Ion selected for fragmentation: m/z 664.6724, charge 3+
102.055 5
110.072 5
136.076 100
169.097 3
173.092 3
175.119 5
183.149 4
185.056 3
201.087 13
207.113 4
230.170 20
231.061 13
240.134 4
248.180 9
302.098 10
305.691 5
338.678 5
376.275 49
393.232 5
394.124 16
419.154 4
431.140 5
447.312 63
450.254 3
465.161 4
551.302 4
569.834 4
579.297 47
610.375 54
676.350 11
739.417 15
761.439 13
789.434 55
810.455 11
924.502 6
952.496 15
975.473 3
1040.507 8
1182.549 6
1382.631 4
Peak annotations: {"376.275": "y1", "447.312": "y2", "610.375": "y3", "305.691": "y3++", "739.417": "y4", "810.455": "y5", "1040.507": "y7", "393.232": "b1", "450.254": "b2", "579.297": "b3", "676.350": "b4", "789.434": "b5", "952.496": "b6", "1182.549": "b8", "1382.631": "b10", "551.302": "a3", "761.439": "a5", "924.502": "a6", "173.092": "int(AE-CO)", "201.087": "int(AE)", "231.061": "int(N(deam)D)", "302.098": "int(N(deam)DA)", "394.124": "int(YN(deam)D)", "431.140": "int(N(deam)DAE)", "465.161": "int(YN(deam)DA)", "102.055": "imm(E)", "136.076": "imm(Y)", "230.170": "intact tag"}
Match: (tmt)-YGEPLYN(deam)DAEYAK(tmt) (probable)
Chemical formula: C86[13C]8H136N16[15N]2O29
Theoretical neutral mass: 1990.9930 Da
Precursor mass error: +1.2 ppm
Explained intensity: 91%
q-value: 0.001
Protein match: ABC transporter substrate-binding protein (DQK91_15525, A0A6P1ZGX9)
Location: 265-277
Species: Oceanidesulfovibrio marinus
Measured neutral mass: 1990.995 Da

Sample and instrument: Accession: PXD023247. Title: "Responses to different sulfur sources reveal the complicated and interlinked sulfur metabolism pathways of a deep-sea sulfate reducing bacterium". The sample is from Oceanidesulfovibrio marinus. Sample conditions: run type: fraction series; strain: CS1; material: cells. Digestion of the proteins employed trypsin. Fragmentation by HCD; spectra measured on Q Exactive Plus.